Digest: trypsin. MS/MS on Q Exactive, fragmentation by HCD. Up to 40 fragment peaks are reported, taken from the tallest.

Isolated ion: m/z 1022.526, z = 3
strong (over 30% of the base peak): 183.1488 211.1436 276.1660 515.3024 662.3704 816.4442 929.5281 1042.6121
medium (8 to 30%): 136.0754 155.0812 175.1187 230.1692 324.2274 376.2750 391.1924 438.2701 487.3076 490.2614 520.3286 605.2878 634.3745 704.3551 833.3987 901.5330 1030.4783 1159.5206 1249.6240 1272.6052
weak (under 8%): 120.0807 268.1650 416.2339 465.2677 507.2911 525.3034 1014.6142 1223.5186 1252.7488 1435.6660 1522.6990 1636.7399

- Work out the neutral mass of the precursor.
  3064.556 Da, i.e. (m/z − 1.00728) × 3.

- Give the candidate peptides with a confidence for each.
  [TMT6plex]-EGVFPGLIPILNSYLENM[Oxidation]EVDVDTR
Posterior probability: 99%

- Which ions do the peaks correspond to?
  120.0807 is imm F; 136.0754 is imm Y; 155.0812 is internal PG; 175.1187 is y1; 183.1488 is internal IP-CO; 211.1436 is internal IP; 230.1692 is whole tag; 268.1650 is internal PGL; 276.1660 is y2; 324.2274 is internal LIP; 391.1924 is y3; 416.2339 is b2; 438.2701 is internal PILN; 487.3076 is a3; 490.2614 is y4; 515.3024 is b3; 525.3034 is internal PILNS; 605.2878 is y5; 634.3745 is a4; 662.3704 is b4; 704.3551 is y6; 816.4442 is b6; 833.3987 is y7; 901.5330 is a7; 929.5281 is b7; 1014.6142 is a8; 1030.4783 is y9-CH4SO; 1042.6121 is b8; 1159.5206 is y10-CH4SO; 1223.5186 is y10; 1252.7488 is b10; 1272.6052 is y11-CH4SO; 1435.6660 is y12-CH4SO; 1522.6990 is y13-CH4SO; 1636.7399 is y14-CH4SO

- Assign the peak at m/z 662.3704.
  At m/z 662.3704: b4, corresponding to the first 4 residues (EGVF), charge 1+.